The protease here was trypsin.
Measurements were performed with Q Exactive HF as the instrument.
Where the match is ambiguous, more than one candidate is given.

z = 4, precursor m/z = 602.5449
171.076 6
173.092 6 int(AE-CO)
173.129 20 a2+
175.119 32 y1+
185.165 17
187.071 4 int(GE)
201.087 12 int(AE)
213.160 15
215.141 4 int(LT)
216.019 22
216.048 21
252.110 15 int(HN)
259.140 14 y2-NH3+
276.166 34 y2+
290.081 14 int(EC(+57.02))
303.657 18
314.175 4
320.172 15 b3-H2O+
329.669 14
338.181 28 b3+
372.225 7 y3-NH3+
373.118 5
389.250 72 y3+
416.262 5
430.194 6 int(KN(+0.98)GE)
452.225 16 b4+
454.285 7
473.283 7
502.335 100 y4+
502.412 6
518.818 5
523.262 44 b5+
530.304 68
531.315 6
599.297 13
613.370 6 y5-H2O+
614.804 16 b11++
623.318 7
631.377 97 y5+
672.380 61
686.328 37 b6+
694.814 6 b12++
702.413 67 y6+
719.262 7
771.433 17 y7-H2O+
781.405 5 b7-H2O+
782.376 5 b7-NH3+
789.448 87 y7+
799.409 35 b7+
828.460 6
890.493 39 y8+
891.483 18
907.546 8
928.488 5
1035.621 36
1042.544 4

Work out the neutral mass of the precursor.
With 1.00728 as the proton mass, (m/z − 1.00728) × 4 = 2406.150 Da.

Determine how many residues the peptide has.
21 amino acid residues.

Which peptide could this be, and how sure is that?
SLHNAYLKN(+0.98)GEC(+57.02)ETSAELLTR
Est. probability: 0.90

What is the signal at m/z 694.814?
m/z 694.814: b12++, the first 12 residues (SLHNAYLKNGEC), charge 2+.

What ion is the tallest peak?
Identity of m/z 502.335: y4+ - the last 4 residues (LLTR), charge 1+.